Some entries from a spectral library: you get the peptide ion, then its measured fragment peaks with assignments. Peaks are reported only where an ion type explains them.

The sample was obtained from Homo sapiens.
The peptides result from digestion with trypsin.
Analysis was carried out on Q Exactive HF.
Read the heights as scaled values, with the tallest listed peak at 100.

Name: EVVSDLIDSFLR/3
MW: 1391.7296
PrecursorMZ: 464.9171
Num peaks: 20
158.093 6 y1-NH3+
175.118 25 y1+
201.124 27 a2+
211.108 8 b2-H2O+
229.119 26 b2+
271.177 10 y2-NH3+
288.202 14 y2+
310.175 24 b3-H2O+
328.191 6 b3+
332.125 8 int(DSF-H2O)
350.133 6 int(DSF)
415.217 6 b4+
435.268 14 y3+
512.235 8 b5-H2O+
522.300 51 y4+
530.242 7 b5+
619.315 13 y5-H2O+
620.309 6 y5-NH3+
637.335 100 y5+
750.411 8 y6+
Conf.: firm, 99%

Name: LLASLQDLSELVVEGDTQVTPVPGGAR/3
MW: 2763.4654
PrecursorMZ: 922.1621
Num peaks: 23
175.117 19 y1+
199.180 14 a2+
227.174 23 b2+
230.112 13 int(TQ)
254.149 8 int(VPG)
329.181 10 int(SLQ)
440.231 20 y5-NH3+
457.245 84 y5+
653.379 98 y7+
741.401 9 b7+
754.421 100 y8+
853.504 47 y9+
854.484 30 b8+
981.556 19 y10+
1052.557 10 b10-H2O+
1070.561 16 b10+
1082.580 13 y11+
1165.640 10 b11-H2O+
1183.658 10 b11+
1197.592 11 y12+
1254.622 19 y13+
1383.659 18 y14+
1464.729 16 y15-H2O+
Conf.: firm, 99%